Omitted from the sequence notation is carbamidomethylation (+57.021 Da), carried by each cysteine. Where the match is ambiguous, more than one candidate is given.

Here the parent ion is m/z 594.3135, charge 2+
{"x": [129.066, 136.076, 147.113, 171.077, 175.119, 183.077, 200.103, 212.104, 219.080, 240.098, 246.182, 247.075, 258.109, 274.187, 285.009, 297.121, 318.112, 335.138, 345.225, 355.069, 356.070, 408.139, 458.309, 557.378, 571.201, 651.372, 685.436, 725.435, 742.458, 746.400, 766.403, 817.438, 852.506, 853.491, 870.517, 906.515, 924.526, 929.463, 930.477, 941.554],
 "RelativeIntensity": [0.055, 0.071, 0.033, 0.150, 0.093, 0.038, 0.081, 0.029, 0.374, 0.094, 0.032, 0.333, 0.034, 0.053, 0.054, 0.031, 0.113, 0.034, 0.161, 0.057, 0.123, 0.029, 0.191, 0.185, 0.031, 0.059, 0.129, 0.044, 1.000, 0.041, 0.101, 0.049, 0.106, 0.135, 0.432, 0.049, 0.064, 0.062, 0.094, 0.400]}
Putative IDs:
* DMAQGQVLAVR | firm
Modified residues: none
Monoisotopic mass: 1186.6128 Da
Cleavages seen: 9 of 10
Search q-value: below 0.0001
Organism: Trichoplusia ni
Neutral mass: 1186.612 Da
Order taken from the database: D1-M2
Marked peaks: 175.119 (y1 +R) | 274.187 (y2 +V) | 345.225 (y3 +A) | 458.309 (y4 +L) | 557.378 (y5 +V) | 685.436 (y6 +Q) | 742.458 (y7 +G) | 870.517 (y8 +Q) | 941.554 (y9 +A) | 247.075 (b2 +DM) | 318.112 (b3 +A) | 725.435 (y7-NH3) | 853.491 (y8-NH3) | 924.526 (y9-NH3) | 219.080 (a2) | 200.103 (internal AQ)

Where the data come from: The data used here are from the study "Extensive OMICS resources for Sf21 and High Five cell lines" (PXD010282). Species in the dataset: Spodoptera frugiperda and Trichoplusia ni. The sample: strain: High Five; material: cells; extract: tryptic peptides, high pH reversed-phase prefractionated; method: MaxQuant Andromeda peak list, HCD FTMS. The protein sample was treated with trypsin for digestion. Peaks come from MaxQuant's processed lists, in which most multiply charged fragments are given as 1+.